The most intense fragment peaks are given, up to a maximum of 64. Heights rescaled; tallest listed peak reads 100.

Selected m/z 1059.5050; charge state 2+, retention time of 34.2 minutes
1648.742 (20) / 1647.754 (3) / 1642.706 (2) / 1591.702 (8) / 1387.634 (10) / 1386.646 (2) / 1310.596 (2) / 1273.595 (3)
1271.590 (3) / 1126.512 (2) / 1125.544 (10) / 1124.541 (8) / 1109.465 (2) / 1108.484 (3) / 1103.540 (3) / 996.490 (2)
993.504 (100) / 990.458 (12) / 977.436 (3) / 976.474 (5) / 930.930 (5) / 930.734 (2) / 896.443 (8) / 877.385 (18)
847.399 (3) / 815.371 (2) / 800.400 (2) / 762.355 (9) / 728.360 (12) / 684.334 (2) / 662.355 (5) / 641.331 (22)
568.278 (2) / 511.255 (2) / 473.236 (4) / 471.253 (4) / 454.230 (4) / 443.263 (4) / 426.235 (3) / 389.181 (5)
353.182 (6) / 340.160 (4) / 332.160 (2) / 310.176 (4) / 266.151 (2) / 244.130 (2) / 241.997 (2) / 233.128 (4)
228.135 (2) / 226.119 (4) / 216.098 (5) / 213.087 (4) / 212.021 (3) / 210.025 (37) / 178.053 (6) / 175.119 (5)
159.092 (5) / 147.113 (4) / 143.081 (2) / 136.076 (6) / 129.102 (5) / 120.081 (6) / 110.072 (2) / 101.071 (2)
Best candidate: AATNLGGFDFMPPASPAYYK
Posterior probability: 99%
Monoisotopic mass: 2116.9928 Da; Mass error: +1.2 ppm; Intensity explained: 58%; Backbone bonds with an ion: 13 of 19; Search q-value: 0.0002; From protein: 4-hydroxyphenylpyruvate dioxygenase (ACA1_290240, L8HJ93); Protein positions: 305-324; Organism: Acanthamoeba castellanii; Precursor neutral mass: 2116.995 Da; Residues the ladder does not order: N4-L5, G6-F8, P13-A14, P16-A17
Identified fragments: 120.081 = imm(F), 129.102 = y1-H2O, 136.076 = imm(Y), 143.081 = b2, 147.113 = y1, 216.098 = internal TN, 226.119 = b3-H2O, 228.135 = internal NL, 244.130 = b3, 266.151 = internal PPA, 310.176 = y2, 332.160 = internal PAY, 340.160 = b4-H2O, 353.182 = internal PPAS, 443.263 = a5, 454.230 = b5-NH3, 471.253 = b5, 473.236 = y3, 511.255 = b6-NH3, 568.278 = b7-NH3, 641.331 = y5, 728.360 = y6, 815.371 = y15-H2O++, 847.399 = b9, 896.443 = y8, 976.474 = y9-NH3, 977.436 = b10-NH3, 993.504 = y9, 1108.484 = b11-NH3, 1124.541 = y10, 1125.544 = y10 isotope, 1271.590 = y11, 1386.646 = y12, 1647.754 = y15

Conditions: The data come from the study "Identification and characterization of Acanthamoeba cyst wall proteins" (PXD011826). Biological source: Acanthamoeba castellanii str. Neff. Cysts bead-beaten, cyst walls purified on Percoll gradient and membrane filtration, reduced, alkylated, trypsin or chymotrypsin digestion; C18 nanoUPLC, 2-40% ACN gradient 40 or 90 min, Q Exactive or Q Exactive HF, data-dependent. Conditions of this sample: strain: Neff; material: purified mature cyst walls. Protein digestion was performed with trypsin.